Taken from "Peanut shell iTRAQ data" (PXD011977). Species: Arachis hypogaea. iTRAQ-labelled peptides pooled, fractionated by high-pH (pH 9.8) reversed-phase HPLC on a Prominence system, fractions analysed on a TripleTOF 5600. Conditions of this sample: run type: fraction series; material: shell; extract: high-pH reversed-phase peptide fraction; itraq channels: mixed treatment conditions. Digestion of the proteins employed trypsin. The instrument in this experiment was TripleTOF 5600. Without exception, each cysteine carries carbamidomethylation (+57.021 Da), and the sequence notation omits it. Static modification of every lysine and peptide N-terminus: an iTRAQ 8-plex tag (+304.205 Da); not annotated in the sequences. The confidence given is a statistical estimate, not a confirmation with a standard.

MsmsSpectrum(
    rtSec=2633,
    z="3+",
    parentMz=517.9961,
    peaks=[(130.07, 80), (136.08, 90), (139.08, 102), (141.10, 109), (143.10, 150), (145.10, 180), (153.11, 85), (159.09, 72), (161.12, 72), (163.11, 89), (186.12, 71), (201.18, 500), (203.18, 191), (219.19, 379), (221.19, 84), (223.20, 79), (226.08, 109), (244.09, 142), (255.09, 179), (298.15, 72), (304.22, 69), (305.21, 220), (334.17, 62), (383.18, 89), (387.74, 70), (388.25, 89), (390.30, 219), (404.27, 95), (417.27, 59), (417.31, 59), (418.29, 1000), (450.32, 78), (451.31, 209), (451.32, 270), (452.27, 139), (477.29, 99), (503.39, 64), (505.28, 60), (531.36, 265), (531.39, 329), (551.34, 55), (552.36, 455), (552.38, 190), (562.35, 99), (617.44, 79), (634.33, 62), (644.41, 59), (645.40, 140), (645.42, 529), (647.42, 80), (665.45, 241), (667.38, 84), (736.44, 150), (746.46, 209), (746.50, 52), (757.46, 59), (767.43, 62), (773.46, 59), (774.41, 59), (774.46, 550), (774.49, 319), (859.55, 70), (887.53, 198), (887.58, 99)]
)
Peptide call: LLNELLTK, near certain, 99%
Precursor mass error: -12.4 ppm
Matched intensity: 44%
Ion assignments: y1 = 451.32, y2 = 552.36, y3 = 665.45, b1 = 418.29, b2 = 531.39, b3 = 645.42, b4 = 774.46, b5 = 887.53, y3-H2O = 647.42, b4-NH3 = 757.46, a1 = 390.30, a2 = 503.39, a3 = 617.44, a4 = 746.46, a5 = 859.55, tag ion = 305.21